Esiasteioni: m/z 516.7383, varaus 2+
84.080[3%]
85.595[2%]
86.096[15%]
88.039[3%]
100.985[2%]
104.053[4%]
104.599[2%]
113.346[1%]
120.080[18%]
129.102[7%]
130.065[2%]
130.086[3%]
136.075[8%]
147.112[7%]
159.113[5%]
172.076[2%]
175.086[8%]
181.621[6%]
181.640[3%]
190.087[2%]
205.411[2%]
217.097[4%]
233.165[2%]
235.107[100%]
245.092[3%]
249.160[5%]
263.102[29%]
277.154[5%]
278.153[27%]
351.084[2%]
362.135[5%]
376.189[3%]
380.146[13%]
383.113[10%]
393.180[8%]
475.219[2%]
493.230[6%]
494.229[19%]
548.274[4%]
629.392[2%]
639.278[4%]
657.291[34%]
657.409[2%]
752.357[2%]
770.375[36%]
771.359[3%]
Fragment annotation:
mz,ion
147.112,y1
278.153,y2
393.180,y3
494.229,y4
657.291,y5
770.375,y6
263.102,b2
376.189,b3
129.102,y1-H2O
130.086,y1-NH3
639.278,y5-H2O
245.092,b2-H2O
88.039,a1
235.107,a2
249.160,internal-LY-CO
277.154,internal-LY
362.135,internal-YTD-H2O
380.146,internal-YTD
493.230,internal-LYTD
84.080,imm(K-NH3)
86.096,imm(L/I)
104.053,imm(M)
120.080,imm(F)
136.075,imm(Y)
Match: DFLYTDMK (near certain)
Modifications: none; Calculated monoisotopic mass: 1031.4634 Da; Precursor mass error: -1.3 ppm; Share of listed intensity explained: 84%; Backbone bonds with an ion: 6 of 7; Order not fixed by the main ion series: D1-F2

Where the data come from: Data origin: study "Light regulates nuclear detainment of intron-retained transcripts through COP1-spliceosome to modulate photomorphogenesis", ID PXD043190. This sample is of Arabidopsis thaliana origin. Sample conditions: genotype: DCS1 overexpression (YFP tag); treatment: immunoprecipitation bait DCS1 (YFP tag). Protein cleavage by trypsin. Acquired on Orbitrap Fusion with HCD.